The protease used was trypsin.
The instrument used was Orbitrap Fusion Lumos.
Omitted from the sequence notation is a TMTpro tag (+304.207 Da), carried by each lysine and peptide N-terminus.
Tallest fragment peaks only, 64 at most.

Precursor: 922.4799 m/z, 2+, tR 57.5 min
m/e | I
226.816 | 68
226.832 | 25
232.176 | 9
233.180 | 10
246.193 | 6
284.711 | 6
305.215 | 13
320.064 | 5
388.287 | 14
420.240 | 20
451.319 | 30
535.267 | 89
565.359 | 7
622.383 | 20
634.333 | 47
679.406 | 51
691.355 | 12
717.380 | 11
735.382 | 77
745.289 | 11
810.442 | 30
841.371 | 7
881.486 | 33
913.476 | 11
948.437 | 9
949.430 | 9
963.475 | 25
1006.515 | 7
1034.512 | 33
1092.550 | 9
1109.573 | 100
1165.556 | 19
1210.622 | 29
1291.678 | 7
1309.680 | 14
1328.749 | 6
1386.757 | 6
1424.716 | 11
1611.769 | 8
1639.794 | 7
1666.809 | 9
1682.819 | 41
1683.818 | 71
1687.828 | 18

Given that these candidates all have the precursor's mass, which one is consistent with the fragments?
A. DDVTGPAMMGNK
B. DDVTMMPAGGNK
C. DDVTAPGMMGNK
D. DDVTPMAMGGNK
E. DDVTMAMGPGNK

The peptide is DDVTPMAMGGNK (D). Ion matches (b and y): 11 for A, 13 for B, 11 for C, 17 for D and 11 for E.

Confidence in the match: 99%
Labelled peaks: 451.319 y1, 565.359 y2, 622.383 y3, 679.406 y4, 810.442 y5, 881.486 y6, 1109.573 y8, 1210.622 y9, 1309.680 y10, 1424.716 y11, 420.240 b1, 535.267 b2, 634.333 b3, 735.382 b4, 963.475 b6, 1034.512 b7, 1165.556 b8, 1092.550 y8-NH3, 1291.678 y10-H2O, 1006.515 a7, 913.476 p-H2O 2+, 305.215 cleaved tag